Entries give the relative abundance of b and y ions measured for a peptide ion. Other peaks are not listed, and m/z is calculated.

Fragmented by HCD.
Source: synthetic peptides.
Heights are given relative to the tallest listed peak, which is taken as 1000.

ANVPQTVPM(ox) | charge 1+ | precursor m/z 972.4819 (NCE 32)
166.0532 : 60 <y1>
186.0873 : 130 <b2>
263.1060 : 1000 <y2>
285.1557 : 160 <b3>
362.1744 : 100 <y3>
382.2085 : 290 <b4>
463.2221 : 20 <y4>
510.2671 : 40 <b5>
611.3148 : 490 <b6>
688.3334 : 180 <y6>
710.3832 : 610 <b7>

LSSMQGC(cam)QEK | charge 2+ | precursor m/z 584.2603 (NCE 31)
147.1128 : 190 <y1>
201.1234 : 360 <b2>
276.1554 : 70 <y2>
288.1554 : 120 <b3>
375.1660 : 80 <y6++>
404.2140 : 70 <y3>
419.1959 : 30 <b4>
440.6862 : 110 <y7++>
484.2022 : 80 <y8++>
527.7183 : 50 <y9++>
547.2545 : 30 <b5>
564.2446 : 110 <y4>
621.2661 : 1000 <y5>
749.3246 : 630 <y6>
880.3652 : 320 <y7>
967.3972 : 910 <y8>
1054.4292 : 660 <y9>

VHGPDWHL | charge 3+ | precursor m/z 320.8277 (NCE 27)
132.1019 : 110 <y1>
147.5817 : 20 <b3++>
237.1346 : 690 <b2>
269.1608 : 710 <y2>
294.1561 : 1000 <b3>
334.1635 : 30 <y5++>
431.2037 : 30 <y7++>
455.2401 : 260 <y3>
506.2358 : 20 <b5>
570.2671 : 130 <y4>
724.3413 : 20 <y6>

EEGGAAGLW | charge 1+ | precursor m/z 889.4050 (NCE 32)
205.0972 : 1000 <y1>
259.0925 : 373 <b2>
316.1139 : 255 <b3>
318.1812 : 412 <y2>
373.1354 : 137 <b4>
444.1725 : 333 <b5>
446.2398 : 137 <y4>
515.2096 : 216 <b6>
572.2311 : 667 <b7>
685.3151 : 216 <b8>

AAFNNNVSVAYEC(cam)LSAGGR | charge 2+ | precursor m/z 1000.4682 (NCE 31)
143.0815 : 20 <b2>
175.1190 : 60 <y1>
232.1404 : 30 <y2>
289.1619 : 130 <y3>
290.1499 : 40 <b3>
360.1990 : 80 <y4>
404.1928 : 30 <b4>
447.2310 : 180 <y5>
518.2358 : 50 <b5>
560.3151 : 70 <y6>
632.2787 : 50 <b6>
720.3458 : 180 <y7>
731.3471 : 70 <b7>
849.3883 : 200 <y8>
988.4847 : 10 <b10>
1012.4517 : 350 <y9>
1083.4888 : 740 <y10>
1182.5571 : 260 <y11>
1269.5892 : 1000 <y12>
1280.5906 : 20 <b12>
1368.6576 : 200 <y13>
1482.7006 : 120 <y14>
1596.7435 : 70 <y15>
1710.7864 : 20 <y16>
1711.7744 : 30 <b16>

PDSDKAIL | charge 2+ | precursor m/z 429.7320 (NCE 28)
132.1019 : 680 <y1>
213.0870 : 480 <b2>
245.1860 : 240 <y2>
272.1241 : 30 <b5++>
300.1190 : 90 <b3>
307.6426 : 290 <b6++>
364.1847 : 710 <b7++>
415.1460 : 210 <b4>
444.3181 : 70 <y4>
543.2409 : 330 <b5>
559.3450 : 40 <y5>
614.2780 : 1000 <b6>
646.3770 : 410 <y6>
727.3621 : 450 <b7>
761.4039 : 700 <y7>

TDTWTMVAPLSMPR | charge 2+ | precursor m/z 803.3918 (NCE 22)
217.0819 : 50 <b2>
272.1717 : 150 <y2>
318.1296 : 150 <b3>
403.2122 : 80 <y3>
490.2442 : 60 <y4>
504.2089 : 90 <b4>
605.2566 : 130 <b5>
644.8307 : 40 <y11++>
700.3810 : 1000 <y6>
736.2971 : 180 <b6>
771.4182 : 960 <y7>
835.3655 : 210 <b7>
870.4866 : 630 <y8>
906.4026 : 170 <b8>
1001.5271 : 470 <y9>
1102.5747 : 440 <y10>
1288.6541 : 90 <y11>

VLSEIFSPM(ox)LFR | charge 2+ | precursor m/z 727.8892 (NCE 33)
175.1190 : 80 <y1>
213.1598 : 510 <b2>
300.1918 : 140 <b3>
322.1874 : 50 <y2>
383.6995 : 20 <y6++>
429.2344 : 290 <b4>
435.2714 : 30 <y3>
542.3184 : 50 <b5>
582.3068 : 10 <y4>
679.3596 : 350 <y5>
766.3916 : 510 <y6>
913.4600 : 1000 <y7>
1026.5441 : 300 <y8>
1155.5867 : 100 <y9>
1242.6188 : 410 <y10>

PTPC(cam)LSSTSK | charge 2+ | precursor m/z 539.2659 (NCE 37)
147.1128 : 150 <y1>
199.1077 : 430 <b2>
234.1448 : 140 <y2>
335.1925 : 90 <y3>
391.6893 : 20 <y7++>
422.2245 : 180 <y4>
440.2157 : 720 <y8++>
490.7395 : 60 <y9++>
509.2566 : 380 <y5>
622.3406 : 390 <y6>
656.3073 : 10 <b6>
782.3713 : 650 <y7>
879.4241 : 1000 <y8>
980.4717 : 100 <y9>

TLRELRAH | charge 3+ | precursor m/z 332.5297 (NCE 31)
156.0768 : 1000 <y1>
192.1111 : 30 <y3++>
215.1390 : 40 <b2>
227.1139 : 190 <y2>
248.6532 : 930 <y4++>
313.1745 : 50 <y5++>
371.2401 : 330 <b3>
383.2150 : 330 <y3>
385.2376 : 630 <b6++>
391.2250 : 250 <y6++>
420.7561 : 90 <b7++>
447.7670 : 800 <y7++>
496.2990 : 130 <y4>
500.2827 : 230 <b4>
613.3668 : 30 <b5>
625.3416 : 170 <y5>

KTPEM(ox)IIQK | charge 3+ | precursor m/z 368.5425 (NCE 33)
147.1128 : 1000 <y1>
230.1499 : 312 <b2>
275.1714 : 687 <y2>
302.1440 : 94 <b5++>
327.2027 : 219 <b3>
388.2554 : 750 <y3>
456.2453 : 812 <b4>
501.3395 : 406 <y4>
603.2807 : 125 <b5>

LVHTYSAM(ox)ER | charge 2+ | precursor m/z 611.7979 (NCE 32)
175.1190 : 100 <y1>
213.1598 : 30 <b2>
350.2187 : 370 <b3>
451.1969 : 20 <y3>
451.2664 : 90 <b4>
505.7216 : 1000 <y8++>
555.2559 : 100 <y9++>
609.2661 : 160 <y5>
772.3294 : 430 <y6>
873.3771 : 680 <y7>
919.4342 : 20 <b8>
1010.4360 : 170 <y8>

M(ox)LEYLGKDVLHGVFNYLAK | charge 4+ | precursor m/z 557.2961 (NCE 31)
147.1128 : 655 <y1>
218.1499 : 621 <y2>
261.1267 : 241 <b2>
331.2340 : 218 <y3>
390.1693 : 184 <b3>
458.2358 : 115 <b12+++>
483.7337 : 57 <b8++>
494.2973 : 218 <y4>
520.9559 : 195 <y14+++>
524.7823 : 506 <y9++>
533.2679 : 69 <b9++>
558.6506 : 310 <y15+++>
578.2958 : 92 <b15+++>
581.3244 : 138 <y10++>
589.8099 : 92 <b10++>
608.3402 : 356 <y5>
613.0051 : 299 <y16+++>
630.8586 : 218 <y11++>
656.0193 : 805 <y17+++>
686.8501 : 57 <b12++>
688.3721 : 701 <y12++>
693.7140 : 310 <y18+++>
736.3843 : 69 <b13++>
752.4196 : 80 <y13++>
755.4086 : 988 <y6>
780.9303 : 655 <y14++>
809.9185 : 92 <b14++>
837.4723 : 253 <y15++>
854.4771 : 207 <y7>
866.9400 : 264 <b15++>
911.4985 : 1000 <y8>
919.0040 : 115 <y16++>
948.4717 : 57 <b16++>
1048.5575 : 149 <y9>

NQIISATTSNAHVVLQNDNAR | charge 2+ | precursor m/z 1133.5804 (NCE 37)
175.1190 : 120 <y1>
243.1088 : 1000 <b2>
246.1561 : 20 <y2>
356.1928 : 510 <b3>
360.1990 : 230 <y3>
469.2769 : 40 <b4>
475.2259 : 60 <y4>
589.2689 : 70 <y5>
717.3275 : 120 <y6>
830.4115 : 190 <y7>
929.4799 : 230 <y8>
1028.5483 : 150 <y9>
1165.6073 : 170 <y10>
1236.6444 : 90 <y11>
1337.6808 : 20 <b13>
1350.6873 : 50 <y12>
1437.7194 : 110 <y13>
1639.8147 : 70 <y15>
1710.8518 : 40 <y16>
1797.8838 : 140 <y17>
1910.9679 : 60 <y18>